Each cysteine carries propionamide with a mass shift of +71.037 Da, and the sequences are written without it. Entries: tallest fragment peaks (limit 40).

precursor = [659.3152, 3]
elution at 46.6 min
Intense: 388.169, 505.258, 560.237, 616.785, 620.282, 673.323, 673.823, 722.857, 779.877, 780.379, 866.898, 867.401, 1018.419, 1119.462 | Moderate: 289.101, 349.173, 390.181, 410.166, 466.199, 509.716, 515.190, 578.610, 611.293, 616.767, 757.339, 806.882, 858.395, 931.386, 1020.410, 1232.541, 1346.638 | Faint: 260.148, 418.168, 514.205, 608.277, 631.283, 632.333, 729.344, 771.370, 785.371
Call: GSVCNVLLTSCHDGVCR (99%)
Mods: only the fixed ones
Chemical formula: C79H134N26O27S3
Theoretical neutral mass: 1974.9074 Da
Mass error: +8.3 ppm
Matched intensity: 83%
Protein match: DmX-like protein 2 (DMXL2, Q8TDJ6)
Organism: Homo sapiens
Measured neutral mass: 1974.924 Da
Order not fixed by the main ion series: G1-S2, G14-R17
Labelled peaks: y11++ isotope = 673.823 | y11++ = 673.323 | y14++ isotope = 867.401 | y9++ = 560.237 | y13++ isotope = 780.379 | y14++ = 866.898 | y9+ = 1119.462 | y4+ = 505.258 | y12++ = 722.857 | y13++ = 779.877 | y10++ = 616.785 | y8+ = 1018.419 | y5+ = 620.282 | y10+ = 1232.541 | y8++ = 509.716 | y6+ = 757.339 | y7+ = 931.386 | y15+++ = 611.293 | y7++ = 466.199 | b5-NH3+ = 515.190 | y14-NH3++ = 858.395 | a4+ = 390.181 | b4+ = 418.168 | y10-NH3++ = 608.277 | y13-NH3++ = 771.370 | b5-H2O+ = 514.205 | b6+ = 631.283

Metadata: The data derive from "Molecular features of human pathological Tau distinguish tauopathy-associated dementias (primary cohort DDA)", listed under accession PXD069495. Sample organism: Homo sapiens. The protein sample was treated with trypsin for digestion. The experiment used timsTOF Pro as its mass spectrometer.